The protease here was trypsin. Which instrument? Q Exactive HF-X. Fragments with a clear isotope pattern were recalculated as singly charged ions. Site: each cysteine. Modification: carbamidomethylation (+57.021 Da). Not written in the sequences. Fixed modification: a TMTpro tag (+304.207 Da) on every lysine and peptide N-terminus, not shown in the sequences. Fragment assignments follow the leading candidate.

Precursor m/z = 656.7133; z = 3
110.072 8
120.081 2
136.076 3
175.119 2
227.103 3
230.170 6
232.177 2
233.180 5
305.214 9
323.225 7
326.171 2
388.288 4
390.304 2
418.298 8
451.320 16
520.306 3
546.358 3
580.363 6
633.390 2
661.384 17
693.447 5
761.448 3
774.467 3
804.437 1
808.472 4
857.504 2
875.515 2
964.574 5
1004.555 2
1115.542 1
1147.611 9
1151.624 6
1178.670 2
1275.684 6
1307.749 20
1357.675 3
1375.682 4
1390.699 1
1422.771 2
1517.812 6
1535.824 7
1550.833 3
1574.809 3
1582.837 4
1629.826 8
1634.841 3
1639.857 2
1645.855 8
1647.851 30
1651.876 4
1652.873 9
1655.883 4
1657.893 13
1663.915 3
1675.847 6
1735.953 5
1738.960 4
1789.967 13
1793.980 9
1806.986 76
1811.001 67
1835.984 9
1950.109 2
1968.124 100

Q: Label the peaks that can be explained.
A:
- cleaved tag, 305.214
- a1+, 390.304
- b1+, 418.298
- y1+, 451.320
- b2+, 546.358
- y2+, 580.363
- a3+, 633.390
- b3+, 661.384
- y3+, 693.447
- b4+, 774.467
- y4+, 808.472
- b5-H2O+, 857.504
- b5+, 875.515
- y5+, 964.574
- b6+, 1004.555
- b8+, 1275.684
- y8+, 1307.749
- y9+, 1422.771
- b10+, 1517.812
- y10+, 1550.833
- prec+, 1968.124

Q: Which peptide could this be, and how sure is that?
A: LQDLTERDLEK, 99%

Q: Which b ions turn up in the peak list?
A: b1, b2, b3, b4, b5, b6, b8 and b10.

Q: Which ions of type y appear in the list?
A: y1, y2, y3, y4, y5, y8, y9 and y10.

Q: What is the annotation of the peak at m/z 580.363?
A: m/z 580.363 is labelled y2+, which refers to the last 2 residues (EK), charge 1+.

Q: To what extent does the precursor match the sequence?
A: Taking 656.7134 as the calculated m/z, the error equals -0.2 ppm.